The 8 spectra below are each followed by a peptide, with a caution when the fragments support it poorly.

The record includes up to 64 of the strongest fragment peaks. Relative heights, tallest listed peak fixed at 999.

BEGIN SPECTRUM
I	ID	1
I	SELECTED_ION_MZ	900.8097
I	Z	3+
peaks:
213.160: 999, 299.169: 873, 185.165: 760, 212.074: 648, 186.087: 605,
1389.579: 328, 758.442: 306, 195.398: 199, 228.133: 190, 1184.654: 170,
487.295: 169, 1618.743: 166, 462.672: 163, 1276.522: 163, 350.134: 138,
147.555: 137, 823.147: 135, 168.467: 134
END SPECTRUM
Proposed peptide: VIVGEM(ox)TDDSLNIIGVGNVPSEGLKK
Assignment confidence: uncertain, 60%
Peak identities: 758.442 [y7+], 1184.654 [y12+], 213.160 [b2+], 185.165 [a2+]

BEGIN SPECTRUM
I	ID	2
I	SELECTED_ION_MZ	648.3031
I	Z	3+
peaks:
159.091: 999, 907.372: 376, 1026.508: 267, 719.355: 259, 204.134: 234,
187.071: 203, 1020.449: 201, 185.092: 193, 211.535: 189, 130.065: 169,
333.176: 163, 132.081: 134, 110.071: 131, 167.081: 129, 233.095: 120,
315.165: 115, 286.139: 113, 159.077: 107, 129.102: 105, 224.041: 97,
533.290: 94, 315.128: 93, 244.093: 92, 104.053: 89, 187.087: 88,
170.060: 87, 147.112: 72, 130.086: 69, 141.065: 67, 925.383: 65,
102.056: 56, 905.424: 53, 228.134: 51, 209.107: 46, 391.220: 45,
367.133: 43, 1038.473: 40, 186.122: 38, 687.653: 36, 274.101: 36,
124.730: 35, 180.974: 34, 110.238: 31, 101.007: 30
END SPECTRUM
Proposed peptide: EMVQAHGGDIWADSIEGK
Assignment confidence: probable, 90%
Peak identities: 147.112 [y1+], 204.134 [y2+], 333.176 [y3+], 533.290 [y5+], 719.355 [y7+], 905.424 [y8+], 925.383 [b9+], 1038.473 [b10+], 129.102 [y1-H2O+], 130.086 [y1-NH3+], 186.122 [y2-H2O+], 315.165 [y3-H2O+], 907.372 [b9-H2O+], 1020.449 [b10-H2O+], 102.056 [a1+], 233.095 [a2+], 159.077 [int(AD-CO)], 187.071 [int(AD)], 228.134 [int(VQ)], 274.101 [int(ADS)], 286.139 [int(GDI)], 367.133 [int(HGGD)], 104.053 [Imm-M], 110.071 [Imm-H], 159.091 [Imm-W]

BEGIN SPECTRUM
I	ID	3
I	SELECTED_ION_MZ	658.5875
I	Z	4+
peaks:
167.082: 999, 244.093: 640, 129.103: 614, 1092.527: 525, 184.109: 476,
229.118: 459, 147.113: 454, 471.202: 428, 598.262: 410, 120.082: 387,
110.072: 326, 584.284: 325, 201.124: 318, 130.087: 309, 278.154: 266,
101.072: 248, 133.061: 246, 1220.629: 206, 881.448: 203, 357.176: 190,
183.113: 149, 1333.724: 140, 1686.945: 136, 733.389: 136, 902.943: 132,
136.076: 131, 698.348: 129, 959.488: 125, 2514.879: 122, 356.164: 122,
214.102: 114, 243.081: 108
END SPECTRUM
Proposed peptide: QMLDQVLDAFHIKPDFDLNIMK
Assignment confidence: probable, 90%
Peak identities: 147.113 [y1+], 278.154 [y2+], 733.389 [y6+], 1092.527 [y9+], 1220.629 [y10+], 1333.724 [y11+], 129.103 [y1-H2O+], 130.087 [y1-NH3+], 243.081 [b2-NH3+], 356.164 [b3-NH3+], 598.262 [b5-H2O+], 101.072 [a1+], 357.176 [int(LDQ)], 471.202 [int(DAFH)], 110.072 [Imm-H], 120.082 [Imm-F]

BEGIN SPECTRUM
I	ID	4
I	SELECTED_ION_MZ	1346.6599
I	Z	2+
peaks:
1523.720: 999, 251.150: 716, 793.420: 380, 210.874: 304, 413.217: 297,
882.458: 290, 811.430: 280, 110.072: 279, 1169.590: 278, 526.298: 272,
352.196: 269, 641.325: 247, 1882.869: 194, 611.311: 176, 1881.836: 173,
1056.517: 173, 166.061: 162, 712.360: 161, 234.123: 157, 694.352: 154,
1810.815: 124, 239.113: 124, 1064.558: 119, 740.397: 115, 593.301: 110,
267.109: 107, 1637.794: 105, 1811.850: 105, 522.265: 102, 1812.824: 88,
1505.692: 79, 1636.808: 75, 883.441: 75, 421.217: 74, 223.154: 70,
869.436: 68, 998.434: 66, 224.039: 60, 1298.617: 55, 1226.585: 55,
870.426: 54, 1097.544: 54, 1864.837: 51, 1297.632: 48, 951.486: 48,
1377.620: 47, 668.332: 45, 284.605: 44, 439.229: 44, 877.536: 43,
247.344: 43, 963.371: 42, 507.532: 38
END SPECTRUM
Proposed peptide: IHTSTATVAC[+71.0371]LPEAEEVEVDIHEK
Assignment confidence: probable, 90%
Peak identities: 413.217 [y3+], 526.298 [y4+], 641.325 [y5+], 740.397 [y6+], 869.436 [y7+], 1097.544 [y9+], 1226.585 [y10+], 1297.632 [y11+], 1523.720 [y13+], 1636.808 [y14+], 251.150 [b2+], 352.196 [b3+], 439.229 [b4+], 611.311 [b6+], 712.360 [b7+], 811.430 [b8+], 882.458 [b9+], 1056.517 [b10+], 1169.590 [b11+], 951.486 [y8-NH3+], 1505.692 [y13-H2O+], 1864.837 [y16-NH3+], 421.217 [b4-H2O+], 522.265 [b5-H2O+], 593.301 [b6-H2O+], 694.352 [b7-H2O+], 793.420 [b8-H2O+], 223.154 [a2+], 239.113 [int(HT)], 267.109 [int(HE)], 110.072 [Imm-H]

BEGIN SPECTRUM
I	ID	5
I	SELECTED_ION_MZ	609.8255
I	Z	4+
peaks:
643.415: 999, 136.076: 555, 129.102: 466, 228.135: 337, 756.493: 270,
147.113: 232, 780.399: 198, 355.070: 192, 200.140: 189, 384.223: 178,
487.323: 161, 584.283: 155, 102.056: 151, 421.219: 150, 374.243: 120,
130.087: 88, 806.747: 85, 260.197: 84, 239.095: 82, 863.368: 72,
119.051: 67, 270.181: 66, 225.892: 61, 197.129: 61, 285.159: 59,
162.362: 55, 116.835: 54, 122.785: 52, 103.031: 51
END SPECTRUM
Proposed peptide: YTRYPVEEGDKDNIIGVINIK
Assignment confidence: probable, 90%
Peak identities: 147.113 [y1+], 260.197 [y2+], 374.243 [y3+], 487.323 [y4+], 643.415 [y6+], 756.493 [y7+], 421.219 [b3+], 584.283 [b4+], 780.399 [b6+], 129.102 [y1-H2O+], 130.087 [y1-NH3+], 197.129 [int(PV)], 200.140 [int(NI-CO)], 228.135 [int(NI)], 270.181 [int(IGV)], 384.223 [int(GVIN)], 102.056 [Imm-E], 136.076 [Imm-Y]

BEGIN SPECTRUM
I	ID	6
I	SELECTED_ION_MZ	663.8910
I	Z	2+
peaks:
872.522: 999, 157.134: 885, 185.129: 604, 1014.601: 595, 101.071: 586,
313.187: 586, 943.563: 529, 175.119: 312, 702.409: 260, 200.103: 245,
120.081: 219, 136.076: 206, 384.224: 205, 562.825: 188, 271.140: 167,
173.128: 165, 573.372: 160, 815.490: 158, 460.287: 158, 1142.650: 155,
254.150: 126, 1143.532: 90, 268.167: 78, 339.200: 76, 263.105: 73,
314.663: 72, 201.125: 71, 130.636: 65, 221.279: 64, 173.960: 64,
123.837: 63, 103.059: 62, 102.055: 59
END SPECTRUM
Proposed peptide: ALQLLNKLEER
Assignment confidence: probable, 90%
Peak identities: 175.119 [y1+], 1014.601 [y8+], 1142.650 [y9+], 185.129 [b2+], 313.187 [b3+], 562.825 [y9-H2O++], 157.134 [a2+], 101.071 [Imm-Q], 102.055 [Imm-E]

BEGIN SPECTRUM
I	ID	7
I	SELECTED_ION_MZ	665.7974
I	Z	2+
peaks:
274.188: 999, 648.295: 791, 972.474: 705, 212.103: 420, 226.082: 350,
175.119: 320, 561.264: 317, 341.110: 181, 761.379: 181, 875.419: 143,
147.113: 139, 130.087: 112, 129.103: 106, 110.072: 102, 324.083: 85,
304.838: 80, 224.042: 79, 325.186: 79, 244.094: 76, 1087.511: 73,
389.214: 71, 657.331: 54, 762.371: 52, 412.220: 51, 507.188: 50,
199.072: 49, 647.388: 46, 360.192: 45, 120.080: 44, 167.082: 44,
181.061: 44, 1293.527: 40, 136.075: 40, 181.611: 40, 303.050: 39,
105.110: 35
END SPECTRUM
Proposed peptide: ENDPNLSGDDVR
Assignment confidence: secure, 99%
Peak identities: 175.119 [y1+], 274.188 [y2+], 389.214 [y3+], 561.264 [y5+], 648.295 [y6+], 761.379 [y7+], 875.419 [y8+], 972.474 [y9+], 1087.511 [y10+], 244.094 [b2+], 226.082 [b2-H2O+], 341.110 [b3-H2O+], 212.103 [int(PN)], 325.186 [int(PNL)], 412.220 [int(PNLS)]

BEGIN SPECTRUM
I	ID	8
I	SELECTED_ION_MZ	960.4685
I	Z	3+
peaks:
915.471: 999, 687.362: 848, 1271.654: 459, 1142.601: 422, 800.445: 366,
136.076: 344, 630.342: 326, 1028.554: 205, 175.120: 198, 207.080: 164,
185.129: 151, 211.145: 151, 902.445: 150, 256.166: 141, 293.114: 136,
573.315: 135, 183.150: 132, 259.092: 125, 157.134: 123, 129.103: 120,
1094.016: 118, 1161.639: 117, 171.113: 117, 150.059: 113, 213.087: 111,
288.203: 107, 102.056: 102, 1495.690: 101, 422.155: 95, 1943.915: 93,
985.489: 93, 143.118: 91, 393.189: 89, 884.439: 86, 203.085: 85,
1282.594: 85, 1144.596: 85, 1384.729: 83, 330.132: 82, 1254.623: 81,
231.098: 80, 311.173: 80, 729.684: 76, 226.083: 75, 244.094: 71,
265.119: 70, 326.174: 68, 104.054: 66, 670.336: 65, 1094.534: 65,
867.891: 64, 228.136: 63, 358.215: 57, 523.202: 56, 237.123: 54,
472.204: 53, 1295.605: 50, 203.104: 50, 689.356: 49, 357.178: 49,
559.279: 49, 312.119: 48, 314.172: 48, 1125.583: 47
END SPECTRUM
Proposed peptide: ETISKEDVTYEEAIENIDIGGPGMLR
Assignment confidence: secure, 99%
Peak identities: 175.120 [y1+], 288.203 [y2+], 573.315 [y5+], 630.342 [y6+], 687.362 [y7+], 800.445 [y8+], 915.471 [y9+], 1028.554 [y10+], 1142.601 [y11+], 1271.654 [y12+], 1384.729 [y13+], 231.098 [b2+], 902.445 [b8+], 1295.605 [b11+], 1495.690 [b13+], 1125.583 [y11-NH3+], 1254.623 [y12-NH3+], 213.087 [b2-H2O+], 326.174 [b3-H2O+], 670.336 [b6-H2O+], 393.189 [b7-H2O++], 884.439 [b8-H2O+], 985.489 [b9-H2O+], 102.056 [a1+], 203.104 [a2+], 143.118 [int(IG-CO)], 157.134 [int(AI-CO)], 171.113 [int(IG)], 185.129 [int(AI)], 226.083 [int(EN-H2O)], 228.136 [int(NI)], 237.123 [int(TY-CO)], 244.094 [int(EN)], 259.092 [int(EE)], 265.119 [int(TY)], 293.114 [int(YE)], 312.119 [int(EEA-H2O)], 314.172 [int(EAI)], 330.132 [int(EEA)], 357.178 [int(IEN)], 422.155 [int(YEE)], 472.204 [int(ENID)], 523.202 [int(TYEE)], 104.054 [Imm-M], 136.076 [Imm-Y]

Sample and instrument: Sample from Bacillus subtilis subsp. subtilis str. 168. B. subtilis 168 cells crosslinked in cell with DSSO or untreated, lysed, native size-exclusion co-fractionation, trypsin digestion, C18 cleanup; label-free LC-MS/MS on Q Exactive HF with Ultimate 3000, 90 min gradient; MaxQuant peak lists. Cleavage enzyme: trypsin.